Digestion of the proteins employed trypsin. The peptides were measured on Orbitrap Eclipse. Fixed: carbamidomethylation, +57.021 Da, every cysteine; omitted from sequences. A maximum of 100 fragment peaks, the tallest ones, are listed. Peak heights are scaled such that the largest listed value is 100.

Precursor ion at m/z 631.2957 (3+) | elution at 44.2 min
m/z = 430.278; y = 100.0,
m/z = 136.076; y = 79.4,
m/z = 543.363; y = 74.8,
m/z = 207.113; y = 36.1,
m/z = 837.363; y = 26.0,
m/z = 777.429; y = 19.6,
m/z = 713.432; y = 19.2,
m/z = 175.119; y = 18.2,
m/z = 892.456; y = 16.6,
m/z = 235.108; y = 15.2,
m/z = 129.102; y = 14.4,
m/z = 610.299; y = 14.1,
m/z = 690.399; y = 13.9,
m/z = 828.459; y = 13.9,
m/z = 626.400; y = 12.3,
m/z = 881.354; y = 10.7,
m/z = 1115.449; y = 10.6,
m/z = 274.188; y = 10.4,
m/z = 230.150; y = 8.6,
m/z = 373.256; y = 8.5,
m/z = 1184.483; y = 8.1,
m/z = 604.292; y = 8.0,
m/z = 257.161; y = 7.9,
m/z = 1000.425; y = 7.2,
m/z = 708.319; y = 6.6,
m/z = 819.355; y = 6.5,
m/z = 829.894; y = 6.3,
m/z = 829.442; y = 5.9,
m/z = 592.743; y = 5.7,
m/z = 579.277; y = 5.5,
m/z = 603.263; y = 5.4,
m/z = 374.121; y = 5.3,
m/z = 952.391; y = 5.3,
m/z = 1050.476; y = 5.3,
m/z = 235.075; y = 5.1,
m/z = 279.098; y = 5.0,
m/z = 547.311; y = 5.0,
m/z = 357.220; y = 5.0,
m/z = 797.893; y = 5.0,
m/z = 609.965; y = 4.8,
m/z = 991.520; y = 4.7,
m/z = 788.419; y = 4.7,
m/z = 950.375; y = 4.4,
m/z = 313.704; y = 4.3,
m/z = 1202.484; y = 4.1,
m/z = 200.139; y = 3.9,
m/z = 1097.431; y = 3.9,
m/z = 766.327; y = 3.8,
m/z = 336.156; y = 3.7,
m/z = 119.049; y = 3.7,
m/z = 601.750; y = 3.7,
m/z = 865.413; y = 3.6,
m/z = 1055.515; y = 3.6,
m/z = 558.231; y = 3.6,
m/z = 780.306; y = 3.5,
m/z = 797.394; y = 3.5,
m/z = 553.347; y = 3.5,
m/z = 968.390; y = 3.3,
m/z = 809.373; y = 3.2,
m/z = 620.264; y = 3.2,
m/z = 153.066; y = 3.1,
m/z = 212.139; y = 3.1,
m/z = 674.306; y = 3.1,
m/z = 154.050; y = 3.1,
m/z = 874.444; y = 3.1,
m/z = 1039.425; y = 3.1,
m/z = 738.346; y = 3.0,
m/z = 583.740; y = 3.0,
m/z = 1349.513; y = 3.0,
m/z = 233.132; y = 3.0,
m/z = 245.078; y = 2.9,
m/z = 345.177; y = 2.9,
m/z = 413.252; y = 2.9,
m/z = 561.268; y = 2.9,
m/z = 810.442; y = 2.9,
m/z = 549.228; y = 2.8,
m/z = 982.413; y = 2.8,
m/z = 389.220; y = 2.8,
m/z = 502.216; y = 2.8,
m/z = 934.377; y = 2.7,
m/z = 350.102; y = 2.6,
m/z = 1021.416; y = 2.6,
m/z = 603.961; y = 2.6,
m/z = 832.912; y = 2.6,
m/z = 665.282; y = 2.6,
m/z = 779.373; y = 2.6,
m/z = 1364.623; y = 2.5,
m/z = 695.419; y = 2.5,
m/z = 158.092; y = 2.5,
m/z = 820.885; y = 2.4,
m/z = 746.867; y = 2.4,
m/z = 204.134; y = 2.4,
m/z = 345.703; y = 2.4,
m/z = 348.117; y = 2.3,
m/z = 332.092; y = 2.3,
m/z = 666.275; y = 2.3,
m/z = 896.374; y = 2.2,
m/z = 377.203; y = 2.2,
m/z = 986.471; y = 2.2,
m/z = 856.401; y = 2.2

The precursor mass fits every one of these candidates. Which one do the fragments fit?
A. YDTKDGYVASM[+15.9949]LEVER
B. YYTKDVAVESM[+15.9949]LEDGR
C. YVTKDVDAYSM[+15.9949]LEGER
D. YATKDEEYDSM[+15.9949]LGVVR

Choice D (YATKDEEYDSM[+15.9949]LGVVR). How many b and y ions does each candidate match? 2 for A, 3 for B, 5 for C and 22 for D.

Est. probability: 99%
Peak labels:
- 136.076: Imm-Y
- 158.092: y1-17
- 175.119: y1
- 207.113: a2
- 212.139: int(TK-18)
- 230.150: int(TK)
- 235.075: int(SM[+15.9949])
- 235.108: b2
- 245.078: int(DE)
- 257.161: y2-17
- 274.188: y2
- 279.098: int(YD)
- 313.704: y6-64^2
- 332.092: int(DSM[+15.9949]-18)
- 336.156: b3
- 345.177: int(TKD)
- 345.703: y6^2
- 350.102: int(DSM[+15.9949])
- 357.220: y7-64^2
- 373.256: y3
- 374.121: int(DEE)
- 389.220: y7^2
- 413.252: y4-17
- 430.278: y4
- 502.216: int(KDEE)
- 543.363: y5
- 549.228: b9-18^2
- 558.231: b9^2
- 561.268: b5-18
- 579.277: b5
- 592.743: b10-18^2
- 601.750: b10^2
- 609.965: parent-64^3
- 626.400: y6-64
- 690.399: y6
- 708.319: b6
- 713.432: y7-64
- 777.429: y7
- 809.373: a7
- 819.355: b7-18
- 820.885: y14-17^2
- 828.459: y8-64
- 837.363: b7
- 856.401: y15-17^2
- 874.444: y8-18
- 892.456: y8
- 982.413: b8-18
- 991.520: y9-64
- 1000.425: b8
- 1055.515: y9
- 1115.449: b9
- 1184.483: b10-18
- 1202.484: b10
- 1349.513: b11